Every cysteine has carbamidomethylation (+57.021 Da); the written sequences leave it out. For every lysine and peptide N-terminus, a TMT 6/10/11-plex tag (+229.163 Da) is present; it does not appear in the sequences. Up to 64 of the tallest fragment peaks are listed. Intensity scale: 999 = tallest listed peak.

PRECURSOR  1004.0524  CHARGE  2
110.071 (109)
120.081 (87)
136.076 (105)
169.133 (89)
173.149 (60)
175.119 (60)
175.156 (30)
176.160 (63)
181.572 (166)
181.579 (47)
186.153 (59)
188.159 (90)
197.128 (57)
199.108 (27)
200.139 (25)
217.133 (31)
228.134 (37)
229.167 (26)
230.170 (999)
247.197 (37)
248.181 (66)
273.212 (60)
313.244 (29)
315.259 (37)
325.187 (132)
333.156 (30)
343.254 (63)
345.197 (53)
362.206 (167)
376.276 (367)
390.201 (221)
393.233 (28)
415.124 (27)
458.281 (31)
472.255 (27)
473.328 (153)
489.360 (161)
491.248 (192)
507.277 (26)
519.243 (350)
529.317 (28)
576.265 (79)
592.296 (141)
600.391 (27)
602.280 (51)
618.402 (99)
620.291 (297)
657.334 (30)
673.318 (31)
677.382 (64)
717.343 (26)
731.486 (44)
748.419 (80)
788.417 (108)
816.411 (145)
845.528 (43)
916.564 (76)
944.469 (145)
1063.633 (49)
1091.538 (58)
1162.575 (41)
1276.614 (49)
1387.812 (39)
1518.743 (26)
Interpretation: CETPVQFANIELK
Assignment confidence: 99%
Error: -0.5 ppm | Explained intensity: 72% | Bond coverage: 12 of 12 | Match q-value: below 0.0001 | Order taken from the database: none
Peak annotations:
376.276	y1
489.360	y2
618.402	y3
731.486	y4
845.528	y5
916.564	y6
1063.633	y7
1387.812	y10
390.201	b1
519.243	b2
620.291	b3
717.343	b4
816.411	b5
944.469	b6
1091.538	b7
1162.575	b8
1276.614	b9
1518.743	b11
600.391	y3-H2O
602.280	b3-H2O
362.206	a1
491.248	a2
592.296	a3
788.417	a5
169.133	internal PV-CO
197.128	internal PV
199.108	internal TP
200.139	internal VQ-CO
228.134	internal VQ
325.187	internal PVQ
333.156	internal FAN
472.255	internal PVQF
657.334	internal PVQFAN
120.081	imm(F)
230.170	whole tag

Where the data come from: Species of origin: Mus musculus. Proteins were digested with trypsin. Instrument: Orbitrap Eclipse, HCD.